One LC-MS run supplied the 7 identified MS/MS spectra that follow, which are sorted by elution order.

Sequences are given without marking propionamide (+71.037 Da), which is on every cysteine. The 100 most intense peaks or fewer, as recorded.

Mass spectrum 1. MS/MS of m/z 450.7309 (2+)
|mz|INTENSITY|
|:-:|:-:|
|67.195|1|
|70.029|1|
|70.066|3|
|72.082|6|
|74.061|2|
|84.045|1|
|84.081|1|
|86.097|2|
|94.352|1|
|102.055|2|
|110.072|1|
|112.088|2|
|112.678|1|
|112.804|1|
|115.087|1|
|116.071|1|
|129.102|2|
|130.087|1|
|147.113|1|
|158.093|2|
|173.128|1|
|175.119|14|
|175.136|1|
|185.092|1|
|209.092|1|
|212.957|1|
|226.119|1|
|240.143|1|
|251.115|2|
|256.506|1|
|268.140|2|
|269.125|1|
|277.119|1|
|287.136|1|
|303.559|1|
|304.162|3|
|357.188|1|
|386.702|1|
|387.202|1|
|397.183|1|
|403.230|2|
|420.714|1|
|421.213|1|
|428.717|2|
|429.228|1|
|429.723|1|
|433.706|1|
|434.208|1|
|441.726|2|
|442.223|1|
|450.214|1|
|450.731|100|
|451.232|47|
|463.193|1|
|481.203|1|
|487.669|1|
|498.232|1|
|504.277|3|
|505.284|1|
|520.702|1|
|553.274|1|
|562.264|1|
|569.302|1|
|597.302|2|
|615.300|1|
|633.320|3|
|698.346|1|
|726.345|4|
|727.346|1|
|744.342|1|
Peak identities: y1 +R = 175.12 | y2 +E = 304.16 | y3 +V = 403.23 | y4 +T = 504.28 | y5 +E = 633.32 | b2 +[Gln->pyro-Glu]-QR = 268.14 | b3 +E = 397.18 | b4 +T = 498.23 | b5 +V = 597.30 | b6 +E = 726.35 | y1-NH3 = 158.09 | y2-NH3 = 287.14 | y6-NH3++ = 386.70 | b2-NH3 = 251.12 | b4-NH3 = 481.20 | a1 = 84.05 | a2 = 240.14 | a5 = 569.30 | a6 = 698.35 | precursor-H2O++ = 441.73 | precursor-NH3++ = 442.22 | precursor++ = 450.73 | internal RET = 387.20 | imm V = 72.08 | imm T = 74.06 | imm E = 102.06 | imm R-NH3 = 112.09 | precursor++ isotope = 451.23 | y4 isotope = 505.28 | b6 isotope = 727.35
Peptide matches:
  [Gln->pyro-Glu]-QRETVER: high, 99%

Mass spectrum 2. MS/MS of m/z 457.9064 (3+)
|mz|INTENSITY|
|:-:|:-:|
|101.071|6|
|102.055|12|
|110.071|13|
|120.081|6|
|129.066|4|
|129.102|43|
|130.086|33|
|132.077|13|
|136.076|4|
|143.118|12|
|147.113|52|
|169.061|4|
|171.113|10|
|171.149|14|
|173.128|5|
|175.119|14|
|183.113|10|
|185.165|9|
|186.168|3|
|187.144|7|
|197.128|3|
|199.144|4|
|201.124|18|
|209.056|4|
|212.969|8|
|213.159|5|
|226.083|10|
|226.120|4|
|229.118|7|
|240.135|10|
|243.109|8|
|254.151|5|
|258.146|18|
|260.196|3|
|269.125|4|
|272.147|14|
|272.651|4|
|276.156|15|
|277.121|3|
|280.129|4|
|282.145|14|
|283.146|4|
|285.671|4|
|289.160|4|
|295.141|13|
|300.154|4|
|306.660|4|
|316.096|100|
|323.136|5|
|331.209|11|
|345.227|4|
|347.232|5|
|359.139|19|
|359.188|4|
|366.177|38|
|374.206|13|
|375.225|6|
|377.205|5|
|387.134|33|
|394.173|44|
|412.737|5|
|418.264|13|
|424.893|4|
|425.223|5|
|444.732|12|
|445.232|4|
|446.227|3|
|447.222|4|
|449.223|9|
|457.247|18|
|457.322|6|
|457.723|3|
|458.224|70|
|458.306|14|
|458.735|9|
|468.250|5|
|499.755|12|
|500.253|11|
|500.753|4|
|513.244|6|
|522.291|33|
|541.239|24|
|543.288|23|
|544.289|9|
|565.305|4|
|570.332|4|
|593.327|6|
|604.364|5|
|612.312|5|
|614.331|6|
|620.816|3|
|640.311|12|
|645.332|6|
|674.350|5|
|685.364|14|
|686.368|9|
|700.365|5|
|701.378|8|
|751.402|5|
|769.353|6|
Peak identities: y1 +K = 147.11 | y2 +I = 260.20 | y3 +S = 347.23 | y4 +A = 418.26 | y6 +SV = 604.36 | y7 +M[Oxidation] = 751.40 | y8++ +H = 444.73 | y10++ +LQ = 565.31 | y10+++ = 377.21 | b2 +NQ = 243.11 | b9++ = 513.24 | y1-H2O = 129.10 | y1-NH3 = 130.09 | y4-NH3++ = 201.12 | y8-CH4SO++ = 412.74 | y9-H2O++ = 499.76 | y11-NH3++ = 620.82 | b2-NH3 = 226.08 | internal SVA-H2O = 240.14 | internal SVA = 258.15 | imm Q = 101.07 | imm H = 110.07 | y8++ isotope = 445.23 | y9-H2O++ isotope = 500.25 | y9-H2O++ 2nd isotope = 500.75
Peptide matches:
  NQLQHM[Oxidation]SVASIK: high, 99%

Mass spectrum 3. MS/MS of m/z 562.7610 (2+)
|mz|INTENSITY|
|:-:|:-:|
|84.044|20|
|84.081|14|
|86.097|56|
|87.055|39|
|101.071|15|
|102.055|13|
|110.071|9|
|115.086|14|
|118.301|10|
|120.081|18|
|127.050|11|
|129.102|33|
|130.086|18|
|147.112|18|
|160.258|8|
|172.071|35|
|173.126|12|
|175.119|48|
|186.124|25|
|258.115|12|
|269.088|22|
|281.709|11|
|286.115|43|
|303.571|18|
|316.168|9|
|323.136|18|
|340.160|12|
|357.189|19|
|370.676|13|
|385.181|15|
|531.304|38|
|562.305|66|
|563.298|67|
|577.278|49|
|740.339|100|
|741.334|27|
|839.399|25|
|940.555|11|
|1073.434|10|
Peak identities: y1 +R = 175.12 | y4 +CLD = 577.28 | y5 +Y = 740.34 | y5++ = 370.68 | y6 +V = 839.40 | b2 +GN = 172.07 | b3 +N = 286.12 | b4 +V = 385.18 | b3-NH3 = 269.09 | a3 = 258.12 | a4 = 357.19 | imm L/I = 86.10 | imm N = 87.06
Peptide matches:
  GNNVYCLDR: high, 99%

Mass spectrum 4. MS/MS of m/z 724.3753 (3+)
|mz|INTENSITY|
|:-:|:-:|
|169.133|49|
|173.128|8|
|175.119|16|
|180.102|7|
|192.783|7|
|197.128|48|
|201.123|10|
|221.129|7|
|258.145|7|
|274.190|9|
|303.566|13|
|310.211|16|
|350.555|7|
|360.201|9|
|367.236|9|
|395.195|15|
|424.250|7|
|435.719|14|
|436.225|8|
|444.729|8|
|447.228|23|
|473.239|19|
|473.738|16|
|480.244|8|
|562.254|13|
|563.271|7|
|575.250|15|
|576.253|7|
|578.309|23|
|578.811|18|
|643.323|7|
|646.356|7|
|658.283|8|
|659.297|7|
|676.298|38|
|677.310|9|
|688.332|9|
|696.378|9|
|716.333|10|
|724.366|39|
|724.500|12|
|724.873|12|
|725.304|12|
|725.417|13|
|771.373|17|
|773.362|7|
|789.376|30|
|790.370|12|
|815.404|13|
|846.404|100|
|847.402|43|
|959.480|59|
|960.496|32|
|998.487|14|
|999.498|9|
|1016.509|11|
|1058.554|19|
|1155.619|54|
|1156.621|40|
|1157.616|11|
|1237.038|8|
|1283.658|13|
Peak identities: y1 +R = 175.12 | y4 +GGA = 360.20 | y5 +S = 447.23 | y6 +D = 562.25 | y7 +N = 676.30 | y8++ +L = 395.20 | y9 +G = 846.40 | y10 +I = 959.48 | y10++ = 480.24 | y11 +V = 1058.55 | y12 +P = 1155.62 | y12++ = 578.31 | y14 +GA = 1283.66 | b5 = 575.25 | b6 +L = 688.33 | b7 +T = 789.38 | b10 +VGA = 1016.51 | y7-H2O = 658.28 | b2-CH4SO = 197.13 | b7-H2O = 771.37 | b10-H2O = 998.49 | internal TV-CO = 173.13 | internal TV = 201.12 | internal TVG = 258.15 | internal PVI = 310.21 | b5 isotope = 576.25 | y12++ isotope = 578.81 | y9 isotope = 847.40 | b10-H2O isotope = 999.50 | y12 isotope = 1156.62 | y12 2nd isotope = 1157.62
Peptide matches:
  IM[Oxidation]DQALTVGAPVIGLNDSGGAR: high, 99%

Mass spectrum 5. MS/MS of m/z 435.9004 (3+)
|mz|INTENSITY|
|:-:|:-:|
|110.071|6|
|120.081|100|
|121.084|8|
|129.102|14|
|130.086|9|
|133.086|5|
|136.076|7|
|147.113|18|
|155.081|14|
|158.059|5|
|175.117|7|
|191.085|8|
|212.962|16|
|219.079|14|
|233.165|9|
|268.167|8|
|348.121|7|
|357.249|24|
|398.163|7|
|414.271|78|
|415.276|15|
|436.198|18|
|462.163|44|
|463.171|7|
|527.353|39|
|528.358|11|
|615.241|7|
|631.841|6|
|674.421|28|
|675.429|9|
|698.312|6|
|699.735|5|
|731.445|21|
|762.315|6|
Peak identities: y1 +K = 147.11 | y3 +PL = 357.25 | y4 +G = 414.27 | y5 +L = 527.35 | y6 +F = 674.42 | y7 +G = 731.45 | b2 +M[Oxidation]A = 219.08 | b3 +E = 348.12 | b4 +N = 462.16 | y1-H2O = 129.10 | y1-NH3 = 130.09 | b2-CH4SO = 155.08 | b4-CH4SO = 398.16 | b6-NH3 = 615.24 | b7-NH3 = 762.32 | a2 = 191.09 | internal LGP = 268.17 | imm F = 120.08 | imm F isotope = 121.08 | y4 isotope = 415.28 | b4 isotope = 463.17 | y5 isotope = 528.36 | y6 isotope = 675.43
Peptide matches:
  M[Oxidation]AENLGFLGPLK: high, 99%

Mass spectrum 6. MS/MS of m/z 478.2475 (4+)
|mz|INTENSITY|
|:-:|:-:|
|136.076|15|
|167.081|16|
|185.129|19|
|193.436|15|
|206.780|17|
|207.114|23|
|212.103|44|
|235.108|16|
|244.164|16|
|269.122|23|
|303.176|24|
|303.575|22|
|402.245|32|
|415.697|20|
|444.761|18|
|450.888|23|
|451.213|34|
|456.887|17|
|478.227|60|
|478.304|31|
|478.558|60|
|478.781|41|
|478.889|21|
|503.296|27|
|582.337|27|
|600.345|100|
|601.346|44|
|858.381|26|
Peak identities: y2 +QR = 303.18 | y3 +V = 402.25 | y4 +T = 503.30 | y5 +P = 600.35 | b9 = 858.38 | y5-H2O = 582.34 | internal AL = 185.13 | internal FS-CO = 207.11 | internal PN = 212.10 | internal FS = 235.11 | internal GPN = 269.12 | y5 isotope = 601.35
Peptide matches:
  AGGHGPFSFALGPNPTVQR: fairly high, 90%

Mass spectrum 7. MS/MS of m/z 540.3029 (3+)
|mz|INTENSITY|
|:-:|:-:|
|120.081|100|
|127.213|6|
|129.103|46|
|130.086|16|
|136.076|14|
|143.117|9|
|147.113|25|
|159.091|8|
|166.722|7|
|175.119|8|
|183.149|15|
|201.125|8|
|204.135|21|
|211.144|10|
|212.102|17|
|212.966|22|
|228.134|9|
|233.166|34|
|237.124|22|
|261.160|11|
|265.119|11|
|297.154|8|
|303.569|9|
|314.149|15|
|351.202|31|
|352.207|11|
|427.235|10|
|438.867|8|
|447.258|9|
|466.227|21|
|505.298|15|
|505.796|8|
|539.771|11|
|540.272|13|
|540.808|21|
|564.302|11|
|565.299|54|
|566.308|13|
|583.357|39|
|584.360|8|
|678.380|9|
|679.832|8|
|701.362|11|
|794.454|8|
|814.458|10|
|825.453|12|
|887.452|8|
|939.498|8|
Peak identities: y1 +K = 147.11 | y2 +G = 204.14 | y3 +F = 351.20 | y4 +D = 466.23 | y5 +V = 565.30 | y6 +L = 678.38 | y7 +F = 825.45 | y8 +N = 939.50 | b3 +GGL = 228.13 | b6 +KLN = 583.36 | b8 +PN = 794.45 | y1-H2O = 129.10 | y1-NH3 = 130.09 | internal NP = 212.10 | internal FL-CO = 233.17 | internal FL = 261.16 | imm F = 120.08 | y3 isotope = 352.21 | y5 isotope = 566.31 | b6 isotope = 584.36
Peptide matches:
  GGLKLNPNFLVDFGK: high, 99%

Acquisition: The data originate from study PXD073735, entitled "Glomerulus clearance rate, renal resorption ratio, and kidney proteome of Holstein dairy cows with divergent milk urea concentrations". This one is from Bos taurus. Sample details: strain: German Holstein; material: kidney cortex and medulla; medium: total mixed ration, 15% crude protein. Proteins were cut into peptides with trypsin. Acquisition instrument: Q Exactive HF.